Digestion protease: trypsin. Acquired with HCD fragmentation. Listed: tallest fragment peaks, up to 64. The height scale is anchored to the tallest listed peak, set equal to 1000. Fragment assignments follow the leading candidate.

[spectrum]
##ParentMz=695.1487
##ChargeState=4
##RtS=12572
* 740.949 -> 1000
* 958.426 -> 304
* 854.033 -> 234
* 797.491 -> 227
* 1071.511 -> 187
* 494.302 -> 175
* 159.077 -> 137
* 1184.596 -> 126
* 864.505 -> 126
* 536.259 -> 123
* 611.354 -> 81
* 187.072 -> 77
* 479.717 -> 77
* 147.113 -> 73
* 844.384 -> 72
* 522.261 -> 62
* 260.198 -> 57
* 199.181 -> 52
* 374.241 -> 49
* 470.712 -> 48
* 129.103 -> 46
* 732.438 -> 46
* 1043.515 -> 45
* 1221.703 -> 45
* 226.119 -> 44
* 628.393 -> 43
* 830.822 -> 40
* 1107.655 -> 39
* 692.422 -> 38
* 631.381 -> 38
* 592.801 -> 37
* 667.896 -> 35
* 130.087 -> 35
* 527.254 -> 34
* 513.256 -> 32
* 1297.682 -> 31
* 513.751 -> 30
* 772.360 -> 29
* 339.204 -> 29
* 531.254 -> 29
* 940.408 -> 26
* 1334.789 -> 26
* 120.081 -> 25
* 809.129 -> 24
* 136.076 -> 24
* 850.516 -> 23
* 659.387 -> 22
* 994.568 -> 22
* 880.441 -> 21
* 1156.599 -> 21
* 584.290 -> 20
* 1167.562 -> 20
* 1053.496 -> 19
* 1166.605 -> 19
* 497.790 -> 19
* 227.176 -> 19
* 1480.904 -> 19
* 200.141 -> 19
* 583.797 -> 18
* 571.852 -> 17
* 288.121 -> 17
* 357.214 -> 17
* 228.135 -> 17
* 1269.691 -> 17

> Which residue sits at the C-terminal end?
The residue is lysine (K).

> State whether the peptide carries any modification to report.
Modifications to report: none.

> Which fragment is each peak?
129.103: y1-H2O+; 130.087: y1-NH3+; 147.113: y1+; 159.077: a2+; 187.072: b2+; 199.181: int(IL-CO); 200.141: int(NI-CO); 226.119: int(PQ); 227.176: int(IL); 228.135: int(NI); 260.198: y2+; 288.121: b3+; 339.204: int(IPQ); 357.214: y3-NH3+; 374.241: y3+; 470.712: b9-H2O++; 479.717: b9++; 494.302: y13+++; 527.254: b10-H2O++; 531.254: b5+; 536.259: b10++; 571.852: y10++; 583.797: b11-H2O++; 584.290: b11-NH3++; 592.801: b11++; 628.393: y11++; 631.381: y6+; 692.422: y12++; 732.438: y13-NH3++; 740.949: y13++; 797.491: y14++; 830.822: y22+++; 844.384: b8+; 854.033: y15++; 864.505: y23+++; 940.408: b9-H2O+; 958.426: b9+; 1043.515: a10+; 1053.496: b10-H2O+; 1071.511: b10+; 1156.599: a11+; 1167.562: b11-NH3+; 1184.596: b11+; 1269.691: a12+; 1297.682: b12+; 1480.904: y13+

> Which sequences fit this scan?
DATSRPTDNILIPQLIREIGSINLK, firm

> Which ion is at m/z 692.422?
At m/z 692.422 the ion is y12++, which denotes the last 12 residues (QLIREIGSINLK), charge 2+.